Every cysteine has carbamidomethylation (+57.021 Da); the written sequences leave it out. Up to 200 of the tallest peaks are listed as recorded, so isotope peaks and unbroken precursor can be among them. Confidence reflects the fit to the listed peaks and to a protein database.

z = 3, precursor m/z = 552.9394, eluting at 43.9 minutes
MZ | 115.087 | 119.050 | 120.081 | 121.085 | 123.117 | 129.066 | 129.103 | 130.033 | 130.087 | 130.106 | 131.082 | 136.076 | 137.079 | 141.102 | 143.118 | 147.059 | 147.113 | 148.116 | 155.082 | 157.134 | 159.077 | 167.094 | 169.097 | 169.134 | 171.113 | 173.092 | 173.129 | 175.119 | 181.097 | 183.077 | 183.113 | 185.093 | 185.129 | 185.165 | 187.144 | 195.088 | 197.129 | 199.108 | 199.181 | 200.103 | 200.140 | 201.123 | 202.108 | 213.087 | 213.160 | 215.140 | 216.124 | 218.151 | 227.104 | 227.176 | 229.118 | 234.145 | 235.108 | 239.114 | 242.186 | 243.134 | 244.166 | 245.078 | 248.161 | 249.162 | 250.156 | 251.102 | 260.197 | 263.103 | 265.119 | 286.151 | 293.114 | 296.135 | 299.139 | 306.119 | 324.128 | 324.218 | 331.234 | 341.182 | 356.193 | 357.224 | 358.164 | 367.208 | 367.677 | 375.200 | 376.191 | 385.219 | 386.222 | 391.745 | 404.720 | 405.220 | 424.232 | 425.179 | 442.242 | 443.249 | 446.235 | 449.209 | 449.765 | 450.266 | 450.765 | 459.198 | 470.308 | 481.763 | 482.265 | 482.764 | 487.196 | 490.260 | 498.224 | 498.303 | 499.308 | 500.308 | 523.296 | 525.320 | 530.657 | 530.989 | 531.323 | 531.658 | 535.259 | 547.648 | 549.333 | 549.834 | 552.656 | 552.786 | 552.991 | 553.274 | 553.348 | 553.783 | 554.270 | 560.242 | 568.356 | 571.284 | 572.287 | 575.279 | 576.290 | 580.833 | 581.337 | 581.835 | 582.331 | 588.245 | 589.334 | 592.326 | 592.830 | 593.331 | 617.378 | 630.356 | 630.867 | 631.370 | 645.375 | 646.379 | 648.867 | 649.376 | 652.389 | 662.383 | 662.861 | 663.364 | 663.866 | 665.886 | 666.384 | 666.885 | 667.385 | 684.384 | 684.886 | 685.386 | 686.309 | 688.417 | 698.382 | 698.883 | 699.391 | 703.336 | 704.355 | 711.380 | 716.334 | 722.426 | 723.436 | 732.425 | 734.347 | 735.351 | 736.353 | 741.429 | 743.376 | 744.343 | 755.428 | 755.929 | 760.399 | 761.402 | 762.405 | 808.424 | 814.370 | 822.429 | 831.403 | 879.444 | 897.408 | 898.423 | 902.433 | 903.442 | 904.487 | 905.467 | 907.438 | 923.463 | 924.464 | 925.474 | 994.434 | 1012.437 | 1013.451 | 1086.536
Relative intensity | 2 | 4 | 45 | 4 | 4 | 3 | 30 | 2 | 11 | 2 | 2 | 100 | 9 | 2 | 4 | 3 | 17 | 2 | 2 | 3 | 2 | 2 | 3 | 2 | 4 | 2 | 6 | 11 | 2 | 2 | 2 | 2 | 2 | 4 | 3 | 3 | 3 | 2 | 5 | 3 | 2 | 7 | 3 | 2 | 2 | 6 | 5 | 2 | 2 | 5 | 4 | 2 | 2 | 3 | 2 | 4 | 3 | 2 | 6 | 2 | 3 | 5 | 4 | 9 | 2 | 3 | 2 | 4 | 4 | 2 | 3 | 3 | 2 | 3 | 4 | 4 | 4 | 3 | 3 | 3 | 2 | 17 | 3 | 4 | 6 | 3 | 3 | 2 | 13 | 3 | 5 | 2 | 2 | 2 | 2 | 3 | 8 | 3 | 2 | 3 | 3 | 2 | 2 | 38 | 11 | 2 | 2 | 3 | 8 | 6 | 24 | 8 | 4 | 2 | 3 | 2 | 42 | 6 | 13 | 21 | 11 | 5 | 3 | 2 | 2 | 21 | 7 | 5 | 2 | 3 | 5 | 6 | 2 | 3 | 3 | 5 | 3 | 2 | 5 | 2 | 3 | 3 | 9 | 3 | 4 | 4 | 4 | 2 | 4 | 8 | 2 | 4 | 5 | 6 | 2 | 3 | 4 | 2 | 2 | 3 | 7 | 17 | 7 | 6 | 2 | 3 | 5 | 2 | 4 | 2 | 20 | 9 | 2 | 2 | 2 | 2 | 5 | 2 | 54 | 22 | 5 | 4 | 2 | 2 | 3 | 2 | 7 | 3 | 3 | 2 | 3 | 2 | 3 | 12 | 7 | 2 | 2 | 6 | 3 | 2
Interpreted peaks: 147.113 (y1 +K) | 248.161 (y2 +T) | 442.242 (y4 +GH) | 571.284 (y5 +E) | 734.347 (y6 +Y) | 367.677 (y6++) | 897.408 (y7 +Y) | 449.209 (y7++) | 1012.437 (y8 +D) | 286.151 (b2 +RE) | 385.219 (b3 +V) | 498.303 (b4 +L) | 645.375 (b5 +F) | 760.399 (b6 +D) | 923.463 (b7 +Y) | 1086.536 (b8 +Y) | 129.103 (y1-H2O) | 130.087 (y1-NH3) | 424.232 (y4-H2O) | 716.334 (y6-H2O) | 994.434 (y8-H2O) | 367.208 (b3-H2O) | 743.376 (b6-NH3) | 535.259 (b8-NH3++) | 357.224 (a3) | 470.308 (a4) | 617.378 (a5) | 167.094 (int. GH-CO) | 185.165 (int. VL-CO) | 195.088 (int. GH) | 201.123 (int. EV-CO) | 213.160 (int. VL) | 229.118 (int. EV) | 235.108 (int. FD-CO) | 239.114 (int. HT) | 263.103 (int. FD) | 265.119 (int. YE-CO) | 293.114 (int. YE) | 296.135 (int. GHT) | 306.119 (int. EGH-H2O) | 324.128 (int. EGH) | 425.179 (int. EGHT) | 487.196 (int. YEGH) | 120.081 (imm. F) | 136.076 (imm. Y) | 121.085 (imm. F iso1) | 130.106 (y1-H2O iso1) | 137.079 (imm. Y iso1) | 148.116 (y1 iso1) | 249.162 (y2 iso1) | 386.222 (b3 iso1) | 443.249 (y4 iso1) | 499.308 (b4 iso1) | 500.308 (b4 iso2) | 572.287 (y5 iso1) | 646.379 (b5 iso1) | 735.351 (y6 iso1) | 736.353 (y6 iso2) | 761.402 (b6 iso1) | 762.405 (b6 iso2) | 924.464 (b7 iso1) | 925.474 (b7 iso2)
Proposed peptide: REVLFDYYEGHTK, 0.99
Mods: none
Explained intensity: 52%
Cleavages seen: 10 of 12
From protein: Cell death suppressor protein (PAO-like, D8LGA0)
Location: 394-406
Species: Ectocarpus siliculosus
Neutral mass: 1655.796 Da
Stretches of unproven order: R1-E2, G10-H11

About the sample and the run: The biological material was derived from Ectocarpus siliculosus. Sample conditions: strain: Ec32; material: histones from isolated nuclei; extract: acid-extracted histones, SDS-PAGE gel band, protease digest. The proteins were cleaved with trypsin. Fragmentation by HCD; spectra measured on Q Exactive HF-X.